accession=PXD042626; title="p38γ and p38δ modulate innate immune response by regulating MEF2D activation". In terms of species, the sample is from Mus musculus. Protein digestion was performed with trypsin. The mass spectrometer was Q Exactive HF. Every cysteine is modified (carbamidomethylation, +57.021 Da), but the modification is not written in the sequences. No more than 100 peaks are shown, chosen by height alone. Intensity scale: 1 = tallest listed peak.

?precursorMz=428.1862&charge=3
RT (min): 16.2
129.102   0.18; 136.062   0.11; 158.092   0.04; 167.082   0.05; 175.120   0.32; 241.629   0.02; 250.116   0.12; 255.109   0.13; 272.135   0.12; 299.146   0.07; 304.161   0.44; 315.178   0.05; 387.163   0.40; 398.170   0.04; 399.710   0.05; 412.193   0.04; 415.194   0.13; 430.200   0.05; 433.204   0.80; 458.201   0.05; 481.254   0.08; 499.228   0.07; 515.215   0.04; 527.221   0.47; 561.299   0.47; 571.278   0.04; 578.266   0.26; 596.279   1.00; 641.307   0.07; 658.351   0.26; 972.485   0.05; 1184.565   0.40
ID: DRDAS[Phospho]PKEER - 99%
Elemental formula: C47H80N17O23P; Calculated monoisotopic mass: 1281.5351 Da; Intensity explained: 57%; Bond coverage: 8 of 9; Source protein: Probable ATP-dependent RNA helicase DDX23 (Ddx23, D3Z0M9); Precursor neutral mass: 1281.537 Da; Residues whose order the peaks leave open: D1-R2
Interpreted peaks:
| m/z | ion |
|---|---|
| 158.092 | y1-17 |
| 175.120 | y1 |
| 255.109 | b2-17 |
| 272.135 | b2 |
| 304.161 | y2 |
| 387.163 | b3 |
| 399.710 | y7-98^2 |
| 415.194 | y3-18 |
| 433.204 | y3 |
| 458.201 | b4 |
| 527.221 | b5-98 |
| 561.299 | y4 |
| 658.351 | y5 |